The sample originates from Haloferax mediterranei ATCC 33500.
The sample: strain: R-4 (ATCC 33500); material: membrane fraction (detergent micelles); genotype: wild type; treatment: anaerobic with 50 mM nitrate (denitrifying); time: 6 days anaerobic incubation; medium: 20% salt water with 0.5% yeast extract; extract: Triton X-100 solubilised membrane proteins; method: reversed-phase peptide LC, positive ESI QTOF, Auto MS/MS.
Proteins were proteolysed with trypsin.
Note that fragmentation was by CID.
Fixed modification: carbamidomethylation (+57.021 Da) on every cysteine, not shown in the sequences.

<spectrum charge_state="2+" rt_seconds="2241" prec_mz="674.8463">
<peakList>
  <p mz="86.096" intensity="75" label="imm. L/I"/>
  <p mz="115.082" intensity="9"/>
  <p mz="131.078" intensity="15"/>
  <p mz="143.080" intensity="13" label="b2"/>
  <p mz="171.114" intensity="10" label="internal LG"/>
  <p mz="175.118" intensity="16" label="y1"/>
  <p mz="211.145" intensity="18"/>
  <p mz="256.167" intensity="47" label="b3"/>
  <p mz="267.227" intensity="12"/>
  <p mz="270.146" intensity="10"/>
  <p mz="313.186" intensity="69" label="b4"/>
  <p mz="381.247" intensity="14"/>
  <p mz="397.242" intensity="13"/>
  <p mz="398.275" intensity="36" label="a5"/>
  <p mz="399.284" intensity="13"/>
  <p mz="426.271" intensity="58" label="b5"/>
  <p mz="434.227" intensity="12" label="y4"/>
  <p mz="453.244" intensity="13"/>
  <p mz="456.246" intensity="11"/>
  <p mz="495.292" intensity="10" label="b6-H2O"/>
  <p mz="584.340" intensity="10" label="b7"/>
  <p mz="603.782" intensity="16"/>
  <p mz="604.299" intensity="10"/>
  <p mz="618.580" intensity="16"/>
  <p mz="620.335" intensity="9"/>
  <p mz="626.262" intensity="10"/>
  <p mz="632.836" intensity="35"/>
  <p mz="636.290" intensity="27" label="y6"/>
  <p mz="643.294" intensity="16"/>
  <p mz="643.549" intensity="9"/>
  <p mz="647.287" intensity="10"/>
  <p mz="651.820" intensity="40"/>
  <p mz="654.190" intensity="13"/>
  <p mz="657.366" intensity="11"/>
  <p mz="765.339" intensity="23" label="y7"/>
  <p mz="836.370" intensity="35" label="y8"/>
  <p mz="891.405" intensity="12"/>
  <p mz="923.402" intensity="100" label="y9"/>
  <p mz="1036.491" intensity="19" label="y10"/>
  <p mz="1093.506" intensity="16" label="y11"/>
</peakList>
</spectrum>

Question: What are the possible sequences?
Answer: {"AALGISAESDATSR": "fairly confident, 90%"}

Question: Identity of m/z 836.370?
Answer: m/z 836.370: y8, the last 8 residues (AESDATSR), charge 1+.